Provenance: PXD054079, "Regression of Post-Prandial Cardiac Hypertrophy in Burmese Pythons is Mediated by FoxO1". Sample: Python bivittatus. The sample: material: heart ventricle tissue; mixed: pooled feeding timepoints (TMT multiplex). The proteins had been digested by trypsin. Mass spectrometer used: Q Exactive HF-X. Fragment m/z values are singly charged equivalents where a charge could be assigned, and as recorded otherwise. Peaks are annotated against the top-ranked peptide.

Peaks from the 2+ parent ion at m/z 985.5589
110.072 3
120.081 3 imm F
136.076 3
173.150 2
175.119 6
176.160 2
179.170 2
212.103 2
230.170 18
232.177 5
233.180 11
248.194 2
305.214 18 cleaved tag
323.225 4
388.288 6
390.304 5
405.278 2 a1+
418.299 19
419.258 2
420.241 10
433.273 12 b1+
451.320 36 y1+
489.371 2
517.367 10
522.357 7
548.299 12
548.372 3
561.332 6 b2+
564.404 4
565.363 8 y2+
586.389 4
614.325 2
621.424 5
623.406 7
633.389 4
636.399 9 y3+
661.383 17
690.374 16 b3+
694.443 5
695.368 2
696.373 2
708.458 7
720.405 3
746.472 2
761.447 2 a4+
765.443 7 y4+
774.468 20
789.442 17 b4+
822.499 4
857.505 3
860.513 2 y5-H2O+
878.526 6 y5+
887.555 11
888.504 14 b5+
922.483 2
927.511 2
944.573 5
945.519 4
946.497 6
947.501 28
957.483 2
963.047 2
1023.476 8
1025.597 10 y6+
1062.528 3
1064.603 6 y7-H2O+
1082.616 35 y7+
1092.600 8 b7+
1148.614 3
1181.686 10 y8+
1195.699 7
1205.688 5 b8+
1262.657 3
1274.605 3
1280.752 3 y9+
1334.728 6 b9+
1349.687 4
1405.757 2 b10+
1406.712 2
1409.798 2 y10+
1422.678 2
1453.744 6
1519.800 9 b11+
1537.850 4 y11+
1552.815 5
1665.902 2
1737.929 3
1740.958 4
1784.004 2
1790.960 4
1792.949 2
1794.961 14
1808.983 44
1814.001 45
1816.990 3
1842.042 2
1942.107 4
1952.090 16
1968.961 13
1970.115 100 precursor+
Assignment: [TMTpro]-QQEVVGFLEANK[TMTpro] 99%
Molecular formula: C76[13C]14H146N18[15N]4O26 | Backbone bonds with an ion: 11 of 11 | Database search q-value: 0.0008 | Organism: Python bivittatus | Neutral mass: 1969.103 Da | Stretches of unproven order: none